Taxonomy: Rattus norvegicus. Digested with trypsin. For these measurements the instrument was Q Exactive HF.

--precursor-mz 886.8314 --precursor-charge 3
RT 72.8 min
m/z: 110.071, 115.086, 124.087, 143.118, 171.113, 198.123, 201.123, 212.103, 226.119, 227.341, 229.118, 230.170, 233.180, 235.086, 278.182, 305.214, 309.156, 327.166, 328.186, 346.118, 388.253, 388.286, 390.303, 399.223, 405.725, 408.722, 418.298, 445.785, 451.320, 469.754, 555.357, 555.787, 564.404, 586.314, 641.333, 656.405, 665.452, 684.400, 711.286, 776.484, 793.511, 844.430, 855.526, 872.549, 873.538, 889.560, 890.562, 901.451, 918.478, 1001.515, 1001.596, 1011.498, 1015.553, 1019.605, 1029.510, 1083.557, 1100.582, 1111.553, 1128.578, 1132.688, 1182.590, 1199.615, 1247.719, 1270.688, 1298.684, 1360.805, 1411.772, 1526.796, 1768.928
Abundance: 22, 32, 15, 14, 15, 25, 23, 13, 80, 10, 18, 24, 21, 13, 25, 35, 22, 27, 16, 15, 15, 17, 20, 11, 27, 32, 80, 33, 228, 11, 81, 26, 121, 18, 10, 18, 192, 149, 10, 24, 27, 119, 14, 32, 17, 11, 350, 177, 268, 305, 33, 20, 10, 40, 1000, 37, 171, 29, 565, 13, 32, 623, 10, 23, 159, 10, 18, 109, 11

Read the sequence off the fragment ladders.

The neutral mass of the precursor (m/z 886.8314, 3+) is 2657.472 Da.

With water plus a proton (19.018) as the starting point, the y ladder from the C-terminus reads:
y1 451.320: +432.302 = K(+304.21)
y2 564.404: +113.084 = L/I
y3 665.452: +101.048 = T
y4 793.511: +128.059 = Q
y5 890.562: +97.051 = P
y6 1019.605: +129.043 = E
y7 1132.688: +113.083 = L/I
y8 1247.719: +115.031 = D
y9 1360.805: +113.086 = L/I
Delta (MH+ - last y): 1297.67 = an unread stretch

Series: b; read from: N-terminus; start: a proton (1.007):
b1 418.298: +417.291 = L/I with the terminal +304.21
b2 555.357: +137.059 = H
b3 684.400: +129.043 = E
b4 844.430: +160.030 = C(+57.02)
b5 901.451: +57.021 = G
b6 1029.510: +128.059 = Q
b7 1128.578: +99.068 = V
b8 1199.615: +71.037 = A
b9 1298.684: +99.069 = V
b10 1411.772: +113.088 = L/I
b11 1526.796: +115.024 = D
b13 1768.928: +242.132 = a gap that fits E + L/I (order open)

The spectrum is assigned to [TMTpro]-IHEC[Carbamidomethyl]GQVAVLDIEPQTLK[TMTpro], calculated mass 2657.471 Da. These steps cannot tell L from I.

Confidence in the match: 0.99
Peak identities: 1029.510 [b6] | 1199.615 [b8] | 1128.578 [b7] | 890.562 [y5] | 1001.515 [a6] | 451.320 [y1] | 665.452 [y3] | 901.451 [b5] | 1100.582 [a7] | 1298.684 [b9] | 684.400 [b3] | 564.404 [y2] | 844.430 [b4] | 1526.796 [b11] | 555.357 [b2] | 418.298 [b1] | 226.119 [int PQ] | 1019.605 [y6] | 305.214 [tag ion] | 1001.596 [y6-H2O] | 445.785 [y5++] | 872.549 [y5-H2O] | 1182.590 [b8-NH3] | 1111.553 [b7-NH3] | 793.511 [y4] | 327.166 [int PQT] | 555.787 [b7-H2O++] | 278.182 [b2++] | 198.123 [int PQ-CO] | 776.484 [y4-NH3] | 1270.688 [a9] | 201.123 [int LD-CO] | 309.156 [int PQT-H2O] | 110.071 [immonium H] | 390.303 [a1] | 1011.498 [b6-H2O] | 1411.772 [b10] | 656.405 [a3] | 229.118 [int LD] | 873.538 [y5-NH3] | 328.186 [int VLD] | 171.113 [int VA] | 388.253 [y4-H2O++] | 346.118 [int C[Carbamidomethyl]GQ] | 143.118 [int VA-CO] | 1132.688 [y7] | 399.223 [int AVLD] | 1768.928 [b13] | 1247.719 [y8] | 1360.805 [y9] | 641.333 [b9-NH3++]